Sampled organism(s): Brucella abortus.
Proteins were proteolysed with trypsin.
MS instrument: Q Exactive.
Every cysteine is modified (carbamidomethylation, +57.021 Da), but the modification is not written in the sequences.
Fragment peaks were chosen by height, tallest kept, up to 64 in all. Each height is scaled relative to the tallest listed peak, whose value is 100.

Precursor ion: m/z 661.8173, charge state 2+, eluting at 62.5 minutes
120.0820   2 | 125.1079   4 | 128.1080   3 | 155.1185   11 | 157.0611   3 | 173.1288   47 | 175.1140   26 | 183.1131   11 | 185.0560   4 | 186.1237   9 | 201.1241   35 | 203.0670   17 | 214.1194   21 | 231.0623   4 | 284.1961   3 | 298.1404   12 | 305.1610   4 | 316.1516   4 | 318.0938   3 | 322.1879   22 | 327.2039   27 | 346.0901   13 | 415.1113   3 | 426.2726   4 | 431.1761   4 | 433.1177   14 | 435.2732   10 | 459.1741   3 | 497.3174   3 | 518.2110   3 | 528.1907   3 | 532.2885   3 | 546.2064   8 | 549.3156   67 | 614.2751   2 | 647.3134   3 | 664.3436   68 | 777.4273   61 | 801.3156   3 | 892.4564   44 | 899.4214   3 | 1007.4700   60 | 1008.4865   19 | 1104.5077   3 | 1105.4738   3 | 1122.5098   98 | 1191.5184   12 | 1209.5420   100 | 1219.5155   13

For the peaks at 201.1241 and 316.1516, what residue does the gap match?
Gap of 115.0275 observed, consistent with residue mass 115.0269 for aspartate (D).

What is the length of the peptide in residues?
Residues: 11.

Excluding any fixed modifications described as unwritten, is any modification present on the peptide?
No modifications to list.

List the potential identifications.
* LSDDDLDNLFR 0.99

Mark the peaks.
120.0820 -> F immonium; 173.1288 -> a2; 183.1131 -> b2-H2O; 185.0560 -> int. SD-H2O; 201.1241 -> b2; 203.0670 -> int. SD; 231.0623 -> int. DD; 298.1404 -> b3-H2O; 305.1610 -> y2-NH3; 316.1516 -> b3; 318.0938 -> int. SDD; 322.1879 -> y2; 346.0901 -> int. DDD; 431.1761 -> b4; 435.2732 -> y3; 459.1741 -> int. DDDL; 518.2110 -> a5; 528.1907 -> b5-H2O; 532.2885 -> y4-NH3; 546.2064 -> b5; 549.3156 -> y4; 647.3134 -> y5-NH3; 664.3436 -> y5; 777.4273 -> y6; 892.4564 -> y7; 1104.5077 -> y9-H2O; 1105.4738 -> y9-NH3; 1122.5098 -> y9; 1209.5420 -> y10

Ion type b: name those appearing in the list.
b2, b3, b4 and b5.

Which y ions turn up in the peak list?
y2, y3, y4, y5, y6, y7, y9 and y10.

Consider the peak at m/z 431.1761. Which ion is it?
What appears at m/z 431.1761 is b4, namely the first 4 residues (LSDD), charge 1+.

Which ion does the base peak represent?
Peak m/z 1209.5420 -> y10: the last 10 residues (SDDDLDNLFR), charge 1+.